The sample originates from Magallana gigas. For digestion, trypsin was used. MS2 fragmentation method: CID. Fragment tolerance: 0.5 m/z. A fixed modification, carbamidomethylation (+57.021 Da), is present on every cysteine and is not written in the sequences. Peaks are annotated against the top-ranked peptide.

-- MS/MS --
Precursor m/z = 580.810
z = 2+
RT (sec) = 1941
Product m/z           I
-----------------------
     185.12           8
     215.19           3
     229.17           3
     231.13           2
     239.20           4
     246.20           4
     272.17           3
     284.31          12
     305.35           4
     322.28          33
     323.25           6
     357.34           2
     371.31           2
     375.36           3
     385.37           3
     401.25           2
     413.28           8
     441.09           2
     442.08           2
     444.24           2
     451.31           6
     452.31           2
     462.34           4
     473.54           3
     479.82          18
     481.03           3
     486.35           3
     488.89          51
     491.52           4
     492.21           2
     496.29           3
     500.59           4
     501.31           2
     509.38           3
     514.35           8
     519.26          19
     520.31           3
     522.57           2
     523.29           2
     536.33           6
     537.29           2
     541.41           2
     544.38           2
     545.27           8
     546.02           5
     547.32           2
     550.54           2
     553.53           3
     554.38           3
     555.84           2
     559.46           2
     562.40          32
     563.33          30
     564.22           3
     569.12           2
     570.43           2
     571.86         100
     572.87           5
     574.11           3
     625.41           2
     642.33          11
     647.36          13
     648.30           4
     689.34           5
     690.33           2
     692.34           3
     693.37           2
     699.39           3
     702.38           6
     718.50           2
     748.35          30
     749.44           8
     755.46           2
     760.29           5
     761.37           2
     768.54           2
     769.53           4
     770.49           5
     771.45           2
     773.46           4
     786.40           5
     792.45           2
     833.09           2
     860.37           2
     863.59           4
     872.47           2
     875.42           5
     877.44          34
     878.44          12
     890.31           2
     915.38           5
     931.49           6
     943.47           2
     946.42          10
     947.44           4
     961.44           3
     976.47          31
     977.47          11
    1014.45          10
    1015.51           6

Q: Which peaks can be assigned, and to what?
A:
246.20 y2 +VK
462.34 y4 +SE
519.26 y5 +G
647.36 y6 +Q
748.35 y7 +T
877.44 y8 +E
976.47 y9 +V
488.89 y9++
545.27 y10++ +L
185.12 b2 +AL
284.31 b3 +V
413.28 b4 +E
514.35 b5 +T
642.33 b6 +Q
699.39 b7 +G
786.40 b8 +S
915.38 b9 +E
1014.45 b10 +V
229.17 y2-NH3
444.24 y4-H2O
501.31 y5-H2O
860.37 y8-NH3
479.82 y9-H2O++
496.29 b5-H2O
571.86 p-H2O++
520.31 y5 13C
648.30 y6 13C
749.44 y7 13C
878.44 y8 13C
977.47 y9 13C
1015.51 b10 13C

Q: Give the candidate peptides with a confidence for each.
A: ALVETQGSEVK
ID confidence: firm